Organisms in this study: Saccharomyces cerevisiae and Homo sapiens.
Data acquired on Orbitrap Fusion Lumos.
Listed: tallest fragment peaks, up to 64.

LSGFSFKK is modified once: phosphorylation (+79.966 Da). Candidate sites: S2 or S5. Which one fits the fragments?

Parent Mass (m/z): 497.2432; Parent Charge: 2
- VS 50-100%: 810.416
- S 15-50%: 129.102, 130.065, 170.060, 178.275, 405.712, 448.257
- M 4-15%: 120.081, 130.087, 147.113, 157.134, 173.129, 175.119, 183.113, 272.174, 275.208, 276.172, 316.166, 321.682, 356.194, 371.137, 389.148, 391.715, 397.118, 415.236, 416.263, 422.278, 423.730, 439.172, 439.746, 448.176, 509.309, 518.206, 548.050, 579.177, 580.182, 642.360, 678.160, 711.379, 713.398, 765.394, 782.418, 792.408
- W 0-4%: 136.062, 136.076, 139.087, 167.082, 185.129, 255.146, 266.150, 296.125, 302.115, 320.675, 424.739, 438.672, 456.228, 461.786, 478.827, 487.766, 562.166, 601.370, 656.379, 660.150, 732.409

The evidence from y4 at 509.309, y5 at 656.379 and y6 at 713.398 fits S2 and not S5. It sits on S2: LS[+79.9663]GFSFKK.

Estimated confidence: high
Peaks accounted for: 120.081 (imm(F)); 129.102 (y1-H2O); 130.087 (y1-NH3); 147.113 (y1); 183.113 (b2-H3PO4); 275.208 (y2); 391.715 (y7-H3PO4++); 422.278 (y3); 448.257 (prec-H3PO4++); 509.309 (y4); 656.379 (y5); 713.398 (y6); 782.418 (y7-H3PO4)